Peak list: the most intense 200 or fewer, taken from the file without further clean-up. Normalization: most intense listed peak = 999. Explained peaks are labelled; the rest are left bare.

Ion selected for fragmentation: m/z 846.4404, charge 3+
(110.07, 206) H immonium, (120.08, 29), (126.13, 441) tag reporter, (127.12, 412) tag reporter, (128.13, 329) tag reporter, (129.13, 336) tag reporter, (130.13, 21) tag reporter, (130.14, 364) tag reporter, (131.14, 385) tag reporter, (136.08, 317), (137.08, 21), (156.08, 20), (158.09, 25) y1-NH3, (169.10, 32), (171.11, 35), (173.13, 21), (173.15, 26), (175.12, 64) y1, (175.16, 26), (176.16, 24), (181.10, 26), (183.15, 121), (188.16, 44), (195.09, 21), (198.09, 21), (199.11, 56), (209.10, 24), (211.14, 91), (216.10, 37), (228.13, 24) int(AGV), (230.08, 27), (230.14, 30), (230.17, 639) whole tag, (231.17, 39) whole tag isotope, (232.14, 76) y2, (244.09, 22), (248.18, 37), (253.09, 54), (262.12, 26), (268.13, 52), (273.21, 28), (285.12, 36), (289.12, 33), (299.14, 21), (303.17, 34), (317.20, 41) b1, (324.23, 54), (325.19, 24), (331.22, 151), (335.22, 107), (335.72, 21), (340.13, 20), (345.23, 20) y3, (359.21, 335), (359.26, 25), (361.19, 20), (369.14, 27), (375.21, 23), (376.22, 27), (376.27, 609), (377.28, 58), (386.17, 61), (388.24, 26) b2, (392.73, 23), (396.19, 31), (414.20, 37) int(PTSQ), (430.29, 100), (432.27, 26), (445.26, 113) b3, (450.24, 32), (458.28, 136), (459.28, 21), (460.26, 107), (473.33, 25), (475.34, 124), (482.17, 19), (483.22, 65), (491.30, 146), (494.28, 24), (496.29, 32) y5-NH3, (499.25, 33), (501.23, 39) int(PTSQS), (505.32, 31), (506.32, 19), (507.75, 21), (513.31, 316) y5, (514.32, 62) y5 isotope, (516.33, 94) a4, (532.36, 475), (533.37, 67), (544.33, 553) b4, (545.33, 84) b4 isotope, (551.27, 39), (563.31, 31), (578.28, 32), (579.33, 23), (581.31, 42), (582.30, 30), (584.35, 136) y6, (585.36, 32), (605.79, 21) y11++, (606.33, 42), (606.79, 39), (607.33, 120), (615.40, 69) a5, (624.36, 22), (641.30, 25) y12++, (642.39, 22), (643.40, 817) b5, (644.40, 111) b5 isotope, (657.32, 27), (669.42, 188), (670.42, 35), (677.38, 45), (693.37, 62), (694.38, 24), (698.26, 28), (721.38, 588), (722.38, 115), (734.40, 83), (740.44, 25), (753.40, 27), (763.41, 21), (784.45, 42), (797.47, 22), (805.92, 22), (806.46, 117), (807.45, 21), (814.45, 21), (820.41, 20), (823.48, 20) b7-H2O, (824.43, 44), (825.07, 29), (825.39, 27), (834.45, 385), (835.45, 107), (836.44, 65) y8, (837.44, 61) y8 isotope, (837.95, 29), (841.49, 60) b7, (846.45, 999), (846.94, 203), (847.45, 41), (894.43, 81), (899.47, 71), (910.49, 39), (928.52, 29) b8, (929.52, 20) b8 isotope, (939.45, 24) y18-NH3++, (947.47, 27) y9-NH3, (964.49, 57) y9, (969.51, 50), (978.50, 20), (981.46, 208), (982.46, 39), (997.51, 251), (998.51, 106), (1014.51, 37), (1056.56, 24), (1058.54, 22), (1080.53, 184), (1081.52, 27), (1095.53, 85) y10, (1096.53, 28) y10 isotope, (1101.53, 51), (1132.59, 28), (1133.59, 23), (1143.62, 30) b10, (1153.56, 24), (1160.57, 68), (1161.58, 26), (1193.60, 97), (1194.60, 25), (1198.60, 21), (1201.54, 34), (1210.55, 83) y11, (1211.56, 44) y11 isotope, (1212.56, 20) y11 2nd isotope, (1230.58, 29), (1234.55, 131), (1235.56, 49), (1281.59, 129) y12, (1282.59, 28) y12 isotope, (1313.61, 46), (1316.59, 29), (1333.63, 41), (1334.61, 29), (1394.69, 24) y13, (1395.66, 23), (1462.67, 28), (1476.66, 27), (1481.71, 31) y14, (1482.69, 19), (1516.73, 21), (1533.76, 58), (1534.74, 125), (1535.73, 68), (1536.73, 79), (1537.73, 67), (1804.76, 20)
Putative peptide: [+229.1629]-SAGVVPTSQSLADMQDHAPAIGR
Confidence: almost certain, 99%
Mods: a TMT 6/10/11-plex tag on the N-terminus | Elemental formula: C104[13C]4H178N31[15N]O36S | Precursor error: +3.4 ppm | Backbone bonds with an ion: 19 of 22 | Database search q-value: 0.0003 | Precursor neutral mass: 2536.299 Da | Specificity: one end was not made by the enzyme | Stretches of unproven order: P6-T7, D16-H17, P19-A20

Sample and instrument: Organisms in this study: Homo sapiens and Mus musculus. The study identifies ubiquitination substrates of the E3 ligase TRIM2 with ubiquitin-specific proximity labelling and TMT proteomics in transfected HEK293-T cells, maps TMEM106B ubiquitination sites and interactors, and profiles the full proteome of wild type versus TRIM2/TRIM3 double knockout mouse stem cell-derived neurons. The sample: method: TMT isobaric labelling, high pH reversed-phase fractionation, nanoLC-MS/MS DDA; fraction: fraction 10. Digestion enzyme: trypsin. Ion dissociation was performed by HCD.